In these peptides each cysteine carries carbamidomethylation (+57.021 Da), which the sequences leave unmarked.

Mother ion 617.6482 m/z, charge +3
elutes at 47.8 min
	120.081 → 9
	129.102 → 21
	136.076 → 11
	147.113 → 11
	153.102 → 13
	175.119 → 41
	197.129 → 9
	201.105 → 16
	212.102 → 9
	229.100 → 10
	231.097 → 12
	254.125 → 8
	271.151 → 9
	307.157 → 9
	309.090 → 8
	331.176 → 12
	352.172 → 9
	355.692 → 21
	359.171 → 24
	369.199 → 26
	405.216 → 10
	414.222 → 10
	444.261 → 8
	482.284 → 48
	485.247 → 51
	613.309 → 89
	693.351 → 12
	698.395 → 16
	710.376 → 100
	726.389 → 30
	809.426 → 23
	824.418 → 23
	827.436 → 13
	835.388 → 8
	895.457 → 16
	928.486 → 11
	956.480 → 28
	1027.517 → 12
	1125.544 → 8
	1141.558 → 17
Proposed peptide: NRVDQLTEANPMLGHR (confidence 99%)
Modified residues: none; Elemental formula: C76H127N27O25S; Backbone bonds with an ion: 11 of 15; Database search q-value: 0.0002; Source protein: Pyruvate, phosphate dikinase (ppdK, Q73MK7); Position in protein: 668-683; Neutral mass: 1849.923 Da; Stretches of unproven order: N1-R2, V3-D4, P11-M12, G14-H15
Fragment matches: y6 710.376, b5 613.309, b4 485.247, y4 482.284, y1 175.119, b6 726.389, b8 956.480, y3 369.199, b7-H2O 809.426, y7 824.418, y6^2+ 355.692, b10 1141.558, a6 698.395, y8 895.457, internal PM-CO 201.105, b7 827.436, b9 1027.517, internal TE 231.097, y6-NH3 693.351, a8 928.486, internal PM 229.100, b7^2+ 414.222, b7-H2O^2+ 405.216, b2 271.151, y3-NH3 352.172, internal NP 212.102, b5^2+ 307.157, y10 1125.544, b2-NH3 254.125

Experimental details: Derived from Treponema denticola ATCC 35405. Experimental condition: strain: ATCC 35405. Digested with trypsin. Instrument of acquisition: Q Exactive.